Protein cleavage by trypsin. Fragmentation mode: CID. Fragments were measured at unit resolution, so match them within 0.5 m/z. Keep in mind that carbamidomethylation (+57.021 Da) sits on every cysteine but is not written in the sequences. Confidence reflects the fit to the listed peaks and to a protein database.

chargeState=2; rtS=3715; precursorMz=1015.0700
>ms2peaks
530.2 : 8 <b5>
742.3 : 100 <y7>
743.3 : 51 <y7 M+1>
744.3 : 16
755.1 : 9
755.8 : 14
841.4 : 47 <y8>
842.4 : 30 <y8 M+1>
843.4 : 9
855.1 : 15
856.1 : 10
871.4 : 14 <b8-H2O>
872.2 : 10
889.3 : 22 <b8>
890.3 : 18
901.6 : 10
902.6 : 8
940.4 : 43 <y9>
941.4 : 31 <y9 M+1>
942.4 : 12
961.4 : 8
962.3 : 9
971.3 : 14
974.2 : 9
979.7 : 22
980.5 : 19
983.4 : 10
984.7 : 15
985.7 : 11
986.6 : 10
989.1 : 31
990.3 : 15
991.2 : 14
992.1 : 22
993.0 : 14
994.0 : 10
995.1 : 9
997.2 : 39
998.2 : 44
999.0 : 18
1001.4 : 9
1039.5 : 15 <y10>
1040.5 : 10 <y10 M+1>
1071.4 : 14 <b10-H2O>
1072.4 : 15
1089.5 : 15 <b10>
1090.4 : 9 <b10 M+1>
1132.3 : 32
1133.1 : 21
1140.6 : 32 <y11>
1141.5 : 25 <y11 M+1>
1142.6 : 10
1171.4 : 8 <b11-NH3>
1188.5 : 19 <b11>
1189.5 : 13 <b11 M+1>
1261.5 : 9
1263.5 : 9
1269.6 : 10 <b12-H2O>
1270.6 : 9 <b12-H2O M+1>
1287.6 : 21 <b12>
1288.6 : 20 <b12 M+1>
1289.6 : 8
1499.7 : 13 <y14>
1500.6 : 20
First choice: IITSDPYVTVVVPQATVAR
Estimated probability: 90%
PTMs: none | Theoretical neutral mass: 2028.1255 Da | Mass error: -0.0 ppm | Cleavages seen: 6 of 18 | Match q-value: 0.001 | Order taken from the database: I1-D5, P6-V8, P13-R19